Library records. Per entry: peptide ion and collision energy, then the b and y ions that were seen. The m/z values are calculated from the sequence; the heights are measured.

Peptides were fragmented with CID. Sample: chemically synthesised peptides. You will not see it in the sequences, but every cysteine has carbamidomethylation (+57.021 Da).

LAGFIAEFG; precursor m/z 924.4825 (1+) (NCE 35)
{389.218, 3.0} "b(4)"
{502.302, 8.0} "b(5)"
{536.271, 3.0} "y(5)"
{573.340, 6.0} "b(6)"
{702.382, 35.0} "b(7)"
{740.361, 4.0} "y(7)"
{811.398, 6.0} "y(8)"
{849.451, 100.0} "b(8)"

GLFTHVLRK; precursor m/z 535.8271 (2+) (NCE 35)
{171.113, 3.5} "b(2)"
{258.187, 1.2} "y(4)²⁺"
{303.214, 15.1} "y(2)"
{318.181, 18.6} "b(3)"
{326.716, 29.1} "y(5)²⁺"
{377.240, 50.0} "y(6)²⁺"
{416.298, 40.7} "y(3)"
{419.229, 11.6} "b(4)"
{450.774, 100.0} "y(7)²⁺"
{462.774, 87.2} "b(8)²⁺"
{507.316, 17.4} "y(8)²⁺"
{515.366, 59.3} "y(4)"
{556.288, 12.8} "b(5)"
{652.425, 76.8} "y(5)"
{655.356, 25.6} "b(6)"
{753.473, 51.2} "y(6)"
{768.440, 12.8} "b(7)"
{900.541, 18.6} "y(7)"
{924.541, 12.8} "b(8)"

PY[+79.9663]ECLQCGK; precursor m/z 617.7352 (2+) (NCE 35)
{204.134, 13.0} "y(2)"
{246.615, 2.0} "y(4)²⁺"
{303.157, 1.0} "y(5)²⁺"
{341.090, 72.0} "b(2)"
{364.165, 77.0} "y(3)"
{383.173, 2.0} "y(6)²⁺"
{447.694, 3.0} "y(7)²⁺"
{470.132, 69.0} "b(3)"
{492.223, 26.0} "y(4)"
{605.308, 30.0} "y(5)"
{630.163, 41.0} "b(4)"
{743.247, 34.0} "b(5)"
{765.338, 56.0} "y(6)"
{871.306, 49.0} "b(6)"
{894.381, 100.0} "y(7)"
{1031.336, 14.0} "b(7)"
{1088.358, 6.0} "b(8)"
{1137.410, 39.0} "y(8)"

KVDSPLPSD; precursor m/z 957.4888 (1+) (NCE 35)
{318.130, 32.0} "y(3)"
{343.198, 2.0} "b(3)"
{430.230, 5.0} "b(4)"
{431.214, 5.0} "y(4)"
{527.282, 4.0} "b(5)"
{528.266, 19.0} "y(5)"
{615.298, 30.0} "y(6)"
{640.366, 100.0} "b(6)"
{730.325, 3.0} "y(7)"
{737.419, 7.0} "b(7)"
{824.451, 30.0} "b(8)"
{829.394, 4.0} "y(8)"

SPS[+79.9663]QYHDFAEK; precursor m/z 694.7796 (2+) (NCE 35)
{276.155, 2.0} "y(2)"
{347.193, 3.0} "y(3)"
{373.677, 1.0} "y(6)²⁺"
{455.209, 2.0} "y(7)²⁺"
{480.149, 1.0} "b(4)"
{494.261, 18.0} "y(4)"
{519.238, 30.0} "y(8)²⁺"
{602.737, 100.0} "y(9)²⁺"
{609.288, 9.0} "y(5)"
{621.727, 2.0} "b(10)²⁺"
{643.212, 3.0} "b(5)"
{651.264, 4.0} "y(10)²⁺"
{746.347, 11.0} "y(6)"
{780.271, 3.0} "b(6)"
{895.298, 7.0} "b(7)"
{909.410, 7.0} "y(7)"
{1037.469, 25.0} "y(8)"
{1042.367, 2.0} "b(8)"
{1113.404, 2.0} "b(9)"
{1204.467, 2.0} "y(9)"
{1242.446, 6.0} "b(10)"

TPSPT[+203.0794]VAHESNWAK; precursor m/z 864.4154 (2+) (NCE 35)
{286.140, 6.0} "b(3)"
{383.193, 3.0} "b(4)"
{404.229, 7.0} "y(3)"
{518.272, 6.0} "y(4)"
{521.259, 3.0} "y(9)²⁺"
{562.267, 6.0} "b(9)²⁺"
{605.304, 38.0} "y(5)"
{662.804, 17.0} "b(11)²⁺"
{673.323, 4.0} "y(10)²⁺"
{687.320, 6.0} "b(5)"
{721.849, 80.0} "y(11)²⁺"
{734.347, 26.0} "y(6)"
{755.844, 38.0} "b(12)²⁺"
{765.365, 100.0} "y(12)²⁺"
{786.388, 10.0} "b(6)"
{791.363, 6.0} "b(13)²⁺"
{813.892, 32.0} "y(13)²⁺"
{871.406, 40.0} "y(7)"
{942.443, 67.0} "y(8)"
{994.484, 9.0} "b(8)"
{1041.511, 30.0} "y(9)"
{1123.527, 8.0} "b(9)"
{1210.559, 2.0} "b(10)"
{1324.602, 8.0} "b(11)"
{1442.691, 8.0} "y(11)"
{1510.681, 7.0} "b(12)"
{1529.723, 11.0} "y(12)"
{1581.718, 1.0} "b(13)"

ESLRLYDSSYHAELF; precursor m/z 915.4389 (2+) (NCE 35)
{486.267, 1.0} "b(4)"
{616.309, 5.0} "y(5)"
{676.318, 19.0} "b(11)²⁺"
{711.836, 22.0} "b(12)²⁺"
{750.859, 6.0} "y(12)²⁺"
{762.414, 10.0} "b(6)"
{776.357, 100.0} "b(13)²⁺"
{779.372, 3.0} "y(6)"
{832.899, 89.0} "b(14)²⁺"
{850.918, 4.0} "y(14)²⁺"
{866.404, 5.0} "y(7)"
{877.441, 23.0} "b(7)"
{953.436, 11.0} "y(8)"
{964.473, 1.0} "b(8)"
{1051.505, 3.0} "b(9)"
{1068.463, 2.0} "y(9)"
{1214.569, 12.0} "b(10)"
{1351.628, 4.0} "b(11)"
{1422.665, 2.0} "b(12)"

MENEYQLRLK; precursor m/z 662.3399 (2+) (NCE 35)
{260.197, 6.0} "y(2)"
{261.090, 12.0} "b(2)"
{375.133, 8.0} "b(3)"
{410.756, 5.0} "y(6)²⁺"
{416.298, 25.0} "y(3)"
{475.277, 3.0} "y(7)²⁺"
{504.176, 12.0} "b(4)"
{529.382, 34.0} "y(4)"
{532.298, 100.0} "y(8)²⁺"
{589.287, 7.0} "b(9)²⁺"
{596.820, 21.0} "y(9)²⁺"
{657.441, 12.0} "y(5)"
{667.239, 2.0} "b(5)"
{795.298, 5.0} "b(6)"
{820.504, 47.0} "y(6)"
{908.382, 5.0} "b(7)"
{949.547, 16.0} "y(7)"
{1063.589, 28.0} "y(8)"
{1064.483, 34.0} "b(8)"
{1177.567, 18.0} "b(9)"
{1192.632, 4.0} "y(9)"

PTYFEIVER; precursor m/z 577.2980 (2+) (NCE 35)
{175.119, 5.0} "y(1)"
{199.108, 13.0} "b(2)"
{304.162, 5.0} "y(2)"
{323.182, 2.0} "y(5)²⁺"
{362.171, 9.0} "b(3)"
{396.716, 3.0} "y(6)²⁺"
{403.230, 16.0} "y(3)"
{478.248, 8.0} "y(7)²⁺"
{509.239, 13.0} "b(4)"
{516.314, 30.0} "y(4)"
{528.772, 5.0} "y(8)²⁺"
{638.282, 12.0} "b(5)"
{645.357, 41.0} "y(5)"
{751.366, 12.0} "b(6)"
{792.425, 63.0} "y(6)"
{850.435, 4.0} "b(7)"
{955.488, 100.0} "y(7)"
{979.477, 10.0} "b(8)"
{1056.536, 23.0} "y(8)"

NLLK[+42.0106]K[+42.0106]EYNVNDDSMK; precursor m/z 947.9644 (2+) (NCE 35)
{278.153, 1.0} "y(2)"
{341.218, 22.0} "b(3)"
{365.185, 11.0} "y(3)"
{480.212, 12.0} "y(4)"
{511.324, 25.0} "b(4)"
{595.239, 18.0} "y(5)"
{681.429, 33.0} "b(5)"
{692.806, 6.0} "y(11)²⁺"
{709.282, 97.0} "y(6)"
{765.875, 1.0} "b(12)²⁺"
{777.859, 33.0} "y(12)²⁺"
{808.351, 30.0} "y(7)"
{809.391, 13.0} "b(13)²⁺"
{810.472, 43.0} "b(6)"
{834.401, 100.0} "y(13)²⁺"
{874.912, 2.0} "b(14)²⁺"
{890.943, 16.0} "y(14)²⁺"
{922.393, 89.0} "y(8)"
{973.535, 26.0} "b(7)"
{1085.457, 74.0} "y(9)"
{1087.578, 20.0} "b(8)"
{1186.647, 58.0} "b(9)"
{1214.499, 87.0} "y(10)"
{1300.690, 9.0} "b(10)"
{1384.605, 91.0} "y(11)"
{1415.717, 8.0} "b(11)"
{1530.743, 7.0} "b(12)"
{1554.710, 30.0} "y(12)"
{1617.776, 3.0} "b(13)"
{1667.795, 4.0} "y(13)"
{1748.816, 3.0} "b(14)"